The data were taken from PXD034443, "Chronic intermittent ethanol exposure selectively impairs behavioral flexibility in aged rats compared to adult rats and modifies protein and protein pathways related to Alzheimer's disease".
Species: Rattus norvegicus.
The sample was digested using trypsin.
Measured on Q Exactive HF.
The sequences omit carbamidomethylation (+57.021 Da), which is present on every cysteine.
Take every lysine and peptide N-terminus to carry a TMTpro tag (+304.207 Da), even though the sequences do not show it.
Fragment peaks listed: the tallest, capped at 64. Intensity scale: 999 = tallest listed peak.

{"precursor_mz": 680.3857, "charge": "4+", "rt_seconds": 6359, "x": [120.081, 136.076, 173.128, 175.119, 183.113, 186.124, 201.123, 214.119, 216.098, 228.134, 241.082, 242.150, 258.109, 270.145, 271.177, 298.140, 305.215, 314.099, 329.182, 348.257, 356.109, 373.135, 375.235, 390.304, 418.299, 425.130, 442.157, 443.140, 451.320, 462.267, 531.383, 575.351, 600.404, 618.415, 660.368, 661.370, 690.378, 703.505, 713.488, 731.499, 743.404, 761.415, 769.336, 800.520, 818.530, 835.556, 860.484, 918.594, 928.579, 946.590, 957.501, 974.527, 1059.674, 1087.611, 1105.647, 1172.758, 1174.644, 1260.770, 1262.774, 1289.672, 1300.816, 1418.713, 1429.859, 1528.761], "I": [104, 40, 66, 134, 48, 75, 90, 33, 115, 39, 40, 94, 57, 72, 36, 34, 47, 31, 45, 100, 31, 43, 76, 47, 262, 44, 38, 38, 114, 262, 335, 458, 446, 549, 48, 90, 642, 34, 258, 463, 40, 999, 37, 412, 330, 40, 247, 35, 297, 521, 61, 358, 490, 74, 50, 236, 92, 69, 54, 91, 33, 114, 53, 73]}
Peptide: IISLSQLLQEDSLNVADLSSLR (0.99)
Chemical formula: C112[13C]7H205N29[15N]2O40
Precursor mass error: +0.0 ppm
Explained intensity: 90%
Bond coverage: 20 of 21
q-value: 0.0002
Precursor neutral mass: 2717.514 Da
Order not shown by the fragments: S20-L21
Peak assignments: 173.13 is int. IS-CO, 175.12 is y(1), 183.11 is int. IS-H2O, 186.12 is int. NV-CO, 201.12 is int. IS, 214.12 is int. NV, 216.10 is int. SQ, 228.13 is int. LN, 242.15 is int. QL, 258.11 is int. QE, 271.18 is y(2)-NH3, 305.22 is tag ion, 329.18 is int. LSQ, 373.14 is int. QED, 375.24 is y(3), 390.30 is a(1), 418.30 is b(1), 462.27 is y(4), 531.38 is b(2), 575.35 is y(5), 600.40 is b(3)-H2O, 618.42 is b(3), 690.38 is y(6), 703.51 is a(4), 713.49 is b(4)-H2O, 731.50 is b(4), 743.40 is y(7)-H2O, 761.42 is y(7), 800.52 is b(5)-H2O, 818.53 is b(5), 860.48 is y(8), 918.59 is a(6), 928.58 is b(6)-H2O, 946.59 is b(6), 957.50 is y(9)-NH3, 974.53 is y(9), 1059.67 is b(7), 1087.61 is y(10), 1172.76 is b(8), 1174.64 is y(11), 1289.67 is y(12), 1300.82 is b(9), 1418.71 is y(13), 1429.86 is b(10), 1528.76 is y(14)-H2O